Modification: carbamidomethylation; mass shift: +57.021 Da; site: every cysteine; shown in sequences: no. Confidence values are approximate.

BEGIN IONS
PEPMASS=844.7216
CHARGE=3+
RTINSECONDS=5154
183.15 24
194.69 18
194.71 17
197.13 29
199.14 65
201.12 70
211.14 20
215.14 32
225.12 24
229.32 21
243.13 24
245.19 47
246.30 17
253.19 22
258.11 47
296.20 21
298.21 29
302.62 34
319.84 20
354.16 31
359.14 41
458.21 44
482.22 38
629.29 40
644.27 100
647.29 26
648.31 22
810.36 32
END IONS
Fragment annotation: 245.19 [y2]; 243.13 [b2]; 810.36 [b6]; 225.12 [b2-H2O]; 354.16 [b3-H2O]; 482.22 [b4-H2O]; 629.29 [b5-H2O]; 215.14 [a2]; 359.14 [internal PM[+15.9949]N]; 458.21 [internal PM[+15.9949]NV]; 644.27 [internal PM[+15.9949]NVAD]
Proposed sequence: EIEQFYSTQIEEM[+15.9949]PM[+15.9949]NVADLI [0.60]
Precursor neutral mass: 2531.143 Da

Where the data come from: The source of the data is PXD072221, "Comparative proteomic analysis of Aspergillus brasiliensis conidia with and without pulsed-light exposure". The sample was prepared from Aspergillus brasiliensis CBS 101740. Recorded for this sample: strain: CBS 101740; material: conidia; treatment: pulsed light; dose: 1.24 J/cm2. Digestion protease: trypsin. Source instrument: Q Exactive HF.